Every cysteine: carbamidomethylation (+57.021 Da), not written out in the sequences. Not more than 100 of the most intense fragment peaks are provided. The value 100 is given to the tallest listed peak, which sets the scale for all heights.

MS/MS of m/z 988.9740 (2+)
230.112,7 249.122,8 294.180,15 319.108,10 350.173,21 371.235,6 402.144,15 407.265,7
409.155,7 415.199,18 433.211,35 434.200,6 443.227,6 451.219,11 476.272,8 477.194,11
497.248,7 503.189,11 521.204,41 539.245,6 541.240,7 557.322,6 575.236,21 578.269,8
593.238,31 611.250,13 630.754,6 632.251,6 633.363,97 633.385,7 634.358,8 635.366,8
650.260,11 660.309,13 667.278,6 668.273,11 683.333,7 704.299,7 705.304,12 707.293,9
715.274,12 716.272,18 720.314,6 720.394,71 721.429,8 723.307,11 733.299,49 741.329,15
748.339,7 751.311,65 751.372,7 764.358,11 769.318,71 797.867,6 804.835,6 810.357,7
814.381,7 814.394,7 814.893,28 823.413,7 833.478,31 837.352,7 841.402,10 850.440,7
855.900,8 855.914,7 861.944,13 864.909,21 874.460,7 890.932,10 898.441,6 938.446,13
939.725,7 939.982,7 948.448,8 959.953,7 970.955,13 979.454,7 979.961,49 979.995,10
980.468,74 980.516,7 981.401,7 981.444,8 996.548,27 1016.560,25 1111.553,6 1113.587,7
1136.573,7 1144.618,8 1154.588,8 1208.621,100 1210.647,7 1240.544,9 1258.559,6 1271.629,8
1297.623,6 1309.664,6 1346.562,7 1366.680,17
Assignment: TFTTCGTPDYLSPELFK
Probability correct: 0.99
Formula: C90H133N19O29S
Calculated mass: 1975.9237 Da
Mass error: +4.9 ppm
Matched intensity: 55%
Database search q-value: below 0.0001
Interpreted peaks: y10 = 1208.62; y5 = 633.36; prec-NH3++ = 980.47; b7 = 769.32; y6 = 720.39; b7-H2O = 751.31; prec-H2O++ = 979.96; b4-H2O = 433.21; y7 = 833.48; b5-H2O = 593.24; y8 = 996.55; b3 = 350.17; y15++ = 864.91; y12 = 1366.68; a7 = 741.33; y2 = 294.18; b5 = 611.25; y16++ = 938.45; b6 = 668.27; b6-H2O = 650.26; b4 = 451.22; internal TCG = 319.11; y15-H2O++ = 855.90; b2 = 249.12; b9 = 981.40; y3 = 407.27; y14++ = 814.38; y9 = 1111.55; y11 = 1309.66

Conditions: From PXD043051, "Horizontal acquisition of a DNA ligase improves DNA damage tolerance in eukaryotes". Derived from Adineta vaga. The sample: material: whole animal soluble protein extract. Proteins were subjected to digestion with trypsin. The mass spectrometer used for acquisition was timsTOF Pro.